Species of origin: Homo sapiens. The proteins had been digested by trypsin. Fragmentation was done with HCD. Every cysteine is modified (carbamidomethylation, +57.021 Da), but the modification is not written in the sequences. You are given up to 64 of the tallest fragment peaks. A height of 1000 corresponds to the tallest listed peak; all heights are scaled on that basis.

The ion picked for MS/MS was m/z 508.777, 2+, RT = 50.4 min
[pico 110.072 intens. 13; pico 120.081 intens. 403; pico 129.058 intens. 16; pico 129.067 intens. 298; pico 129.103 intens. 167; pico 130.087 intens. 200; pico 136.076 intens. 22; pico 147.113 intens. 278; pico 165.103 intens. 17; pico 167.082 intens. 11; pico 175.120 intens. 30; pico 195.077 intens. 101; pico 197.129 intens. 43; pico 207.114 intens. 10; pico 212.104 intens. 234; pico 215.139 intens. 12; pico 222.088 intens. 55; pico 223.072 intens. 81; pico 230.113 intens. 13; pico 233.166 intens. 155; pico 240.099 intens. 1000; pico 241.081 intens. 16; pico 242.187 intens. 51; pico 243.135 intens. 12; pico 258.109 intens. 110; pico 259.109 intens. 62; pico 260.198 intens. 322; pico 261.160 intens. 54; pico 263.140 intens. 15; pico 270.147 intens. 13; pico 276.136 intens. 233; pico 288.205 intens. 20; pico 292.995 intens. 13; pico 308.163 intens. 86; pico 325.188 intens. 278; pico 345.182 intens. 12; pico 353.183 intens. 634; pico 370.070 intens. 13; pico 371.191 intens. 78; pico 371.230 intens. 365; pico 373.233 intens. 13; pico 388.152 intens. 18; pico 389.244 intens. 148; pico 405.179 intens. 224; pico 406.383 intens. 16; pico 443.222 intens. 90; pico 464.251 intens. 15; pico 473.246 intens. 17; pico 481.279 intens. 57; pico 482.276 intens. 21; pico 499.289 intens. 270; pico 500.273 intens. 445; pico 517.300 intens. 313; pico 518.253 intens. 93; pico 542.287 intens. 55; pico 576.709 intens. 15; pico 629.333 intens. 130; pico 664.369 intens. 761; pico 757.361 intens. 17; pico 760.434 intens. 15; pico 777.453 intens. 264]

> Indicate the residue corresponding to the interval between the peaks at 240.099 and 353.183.
Spacing 113.084 -> leucine or isoleucine (L/I), residue mass 113.084.

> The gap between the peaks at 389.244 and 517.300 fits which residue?
The residue matching the gap of 128.056 is glutamine (Q), residue mass 128.059.

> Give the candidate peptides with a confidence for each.
- (-17.03)-QQLFQELK: 0.99

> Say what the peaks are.
120.081 (immonium F), 129.103 (y1-H2O), 130.087 (y1-NH3), 147.113 (y1), 212.104 (a2), 215.139 (int(EL-CO)), 222.088 (b2-H2O), 223.072 (b2-NH3), 230.113 (int(QE-CO)), 233.166 (int(LF-CO)), 240.099 (b2), 242.187 (y2-H2O), 243.135 (int(EL)), 258.109 (int(QE)), 260.198 (y2), 261.160 (int(LF)), 276.136 (int(FQ)), 325.188 (a3), 353.183 (b3), 371.191 (int(QEL)), 371.230 (y3-H2O), 389.244 (y3), 405.179 (int(FQE)), 499.289 (y4-H2O), 500.273 (y4-NH3), 517.300 (y4), 664.369 (y5), 757.361 (b6), 760.434 (y6-NH3), 777.453 (y6)

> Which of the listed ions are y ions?
y1, y2, y3, y4, y5 and y6.

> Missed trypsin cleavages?
The peptide contains none.

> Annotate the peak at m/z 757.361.
The ion b6 accounts for m/z 757.361: the first 6 residues (QQLFQE), charge 1+.

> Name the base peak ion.
Peak m/z 240.099 -> b2: the first 2 residues (QQ), charge 1+.